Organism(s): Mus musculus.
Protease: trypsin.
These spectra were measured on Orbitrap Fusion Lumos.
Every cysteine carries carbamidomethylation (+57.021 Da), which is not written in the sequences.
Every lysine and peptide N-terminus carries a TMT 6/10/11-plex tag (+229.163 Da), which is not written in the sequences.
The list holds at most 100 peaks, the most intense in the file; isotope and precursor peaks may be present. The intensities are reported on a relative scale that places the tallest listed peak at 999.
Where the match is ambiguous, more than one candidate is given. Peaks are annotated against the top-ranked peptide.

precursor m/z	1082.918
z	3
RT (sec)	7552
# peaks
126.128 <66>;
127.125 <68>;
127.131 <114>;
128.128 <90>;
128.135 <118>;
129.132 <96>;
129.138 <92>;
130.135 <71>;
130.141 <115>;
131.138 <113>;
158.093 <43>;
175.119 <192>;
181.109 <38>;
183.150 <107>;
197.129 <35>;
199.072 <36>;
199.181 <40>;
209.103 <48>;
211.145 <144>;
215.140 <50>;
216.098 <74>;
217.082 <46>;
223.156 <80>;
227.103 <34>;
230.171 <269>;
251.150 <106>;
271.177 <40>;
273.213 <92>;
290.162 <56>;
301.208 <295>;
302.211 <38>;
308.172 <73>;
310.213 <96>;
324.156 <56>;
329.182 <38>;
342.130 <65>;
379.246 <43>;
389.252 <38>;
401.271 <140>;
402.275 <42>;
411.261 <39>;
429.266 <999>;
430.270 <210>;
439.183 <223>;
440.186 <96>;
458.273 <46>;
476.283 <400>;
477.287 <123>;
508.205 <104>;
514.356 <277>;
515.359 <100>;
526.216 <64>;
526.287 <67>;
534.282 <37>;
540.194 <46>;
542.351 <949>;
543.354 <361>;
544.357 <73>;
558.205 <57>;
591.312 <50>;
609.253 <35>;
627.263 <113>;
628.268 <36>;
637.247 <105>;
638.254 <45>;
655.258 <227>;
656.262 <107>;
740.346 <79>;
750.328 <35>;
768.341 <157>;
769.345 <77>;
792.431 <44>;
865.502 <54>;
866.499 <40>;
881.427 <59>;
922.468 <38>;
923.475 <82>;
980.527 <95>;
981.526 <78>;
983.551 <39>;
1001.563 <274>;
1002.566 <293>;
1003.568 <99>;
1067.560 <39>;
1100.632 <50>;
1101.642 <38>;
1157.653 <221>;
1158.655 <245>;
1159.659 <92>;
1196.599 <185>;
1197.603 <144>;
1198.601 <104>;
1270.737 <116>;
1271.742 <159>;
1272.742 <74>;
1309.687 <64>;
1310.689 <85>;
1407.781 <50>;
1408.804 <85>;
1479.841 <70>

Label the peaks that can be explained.
- 175.119: y1
- 389.252: y3
- 476.283: y4
- 591.312: y5
- 1001.563: y9
- 1100.632: y10
- 1157.653: y11
- 1270.737: y12
- 301.208: b1
- 429.266: b2
- 542.351: b3
- 865.502: b6
- 980.527: b7
- 1067.560: b8
- 1196.599: b9
- 1309.687: b10
- 158.093: y1-NH3
- 271.177: y2-NH3
- 458.273: y4-H2O
- 983.551: y9-H2O
- 273.213: a1
- 401.271: a2
- 514.356: a3
- 181.109: internal AH-CO
- 183.150: internal IP-CO
- 197.129: internal VP
- 199.072: internal SE-H2O
- 209.103: internal AH
- 211.145: internal IP
- 215.140: internal IT
- 216.098: internal TN
- 217.082: internal SE
- 223.156: internal HL-CO
- 227.103: internal PE
- 251.150: internal HL
- 308.172: internal HLG
- 310.213: internal VPI
- 324.156: internal PPE
- 329.182: internal ITN
- 342.130: internal PED
- 411.261: internal PIVT
- 439.183: internal PPED
- 526.216: internal PPEDS
- 526.287: internal PIVTD
- 558.205: internal PEDSE
- 655.258: internal PPEDSE
- 230.171: whole tag
- 126.128: reporter
- 127.125: reporter
- 127.131: reporter
- 128.128: reporter
- 128.135: reporter
- 129.132: reporter
- 129.138: reporter
- 130.135: reporter
- 130.141: reporter
- 131.138: reporter
- 302.211: b1 13C
- 402.275: a2 13C
- 430.270: b2 13C
- 440.186: internal PPED 13C
- 477.287: y4 13C
- 515.359: a3 13C
- 543.354: b3 13C
- 544.357: b3 13C2
- 656.262: internal PPEDSE 13C
- 866.499: b6 13C
- 981.526: b7 13C
- 1002.566: y9 13C
- 1003.568: y9 13C2
- 1101.642: y10 13C
- 1158.655: y11 13C
- 1159.659: y11 13C2
- 1197.603: b9 13C
- 1198.601: b9 13C2
- 1271.742: y12 13C
- 1272.742: y12 13C2
- 1310.689: b10 13C

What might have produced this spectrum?
- AQIPPEDSEIITNMAHLGVPIVTDSTLR (99%)

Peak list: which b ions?
b1, b2, b3, b6, b7, b8, b9 and b10.

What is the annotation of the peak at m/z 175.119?
The ion at m/z 175.119 is y1, corresponding to the last residue (R), charge 1+.

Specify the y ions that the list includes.
y1, y3, y4, y5, y9, y10, y11 and y12.